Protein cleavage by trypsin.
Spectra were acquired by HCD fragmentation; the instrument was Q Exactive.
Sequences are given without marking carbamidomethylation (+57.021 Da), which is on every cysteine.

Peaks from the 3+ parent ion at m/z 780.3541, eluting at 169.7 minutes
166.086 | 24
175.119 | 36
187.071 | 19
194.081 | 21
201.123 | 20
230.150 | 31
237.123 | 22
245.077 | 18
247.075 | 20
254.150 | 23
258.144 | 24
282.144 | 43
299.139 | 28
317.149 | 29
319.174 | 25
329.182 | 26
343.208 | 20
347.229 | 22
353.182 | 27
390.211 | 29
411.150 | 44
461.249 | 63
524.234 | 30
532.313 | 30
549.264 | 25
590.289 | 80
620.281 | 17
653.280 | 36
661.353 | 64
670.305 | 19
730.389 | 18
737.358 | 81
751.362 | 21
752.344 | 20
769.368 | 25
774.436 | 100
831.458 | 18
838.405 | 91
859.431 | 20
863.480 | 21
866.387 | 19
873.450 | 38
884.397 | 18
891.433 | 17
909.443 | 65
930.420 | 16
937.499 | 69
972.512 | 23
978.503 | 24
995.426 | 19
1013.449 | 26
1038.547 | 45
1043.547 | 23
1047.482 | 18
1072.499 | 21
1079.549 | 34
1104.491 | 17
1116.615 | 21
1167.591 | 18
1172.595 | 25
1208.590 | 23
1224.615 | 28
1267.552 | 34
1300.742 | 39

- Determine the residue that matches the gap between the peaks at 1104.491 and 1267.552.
  Here the gap is 163.061, a match for tyrosine (Y) with its residue mass of 163.063.

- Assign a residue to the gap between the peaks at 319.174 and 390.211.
  The step is 71.037; alanine (A) has residue mass 71.037 and matches it.

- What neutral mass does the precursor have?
  2338.040 Da = 3 × (m/z − 1.00728).

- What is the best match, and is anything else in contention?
  #1 MDEETLKAEGYYATFEAAGSR | firm

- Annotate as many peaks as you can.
  838.405  y8
737.358  y7
590.289  y6
909.443  y9
461.249  y5
175.119  y1
1267.552  b11
524.234  b9^2+
390.211  y4
329.182  KAE internal
319.174  y3
1072.499  y10
247.075  b2
866.387  b15-H2O^2+
891.433  y9-H2O
1104.491  b10

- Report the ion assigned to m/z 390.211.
  The peak at m/z 390.211 comes from y4, that is, the last 4 residues (AGSR), charge 1+.

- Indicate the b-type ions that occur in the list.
  b2, b9, b10 and b11.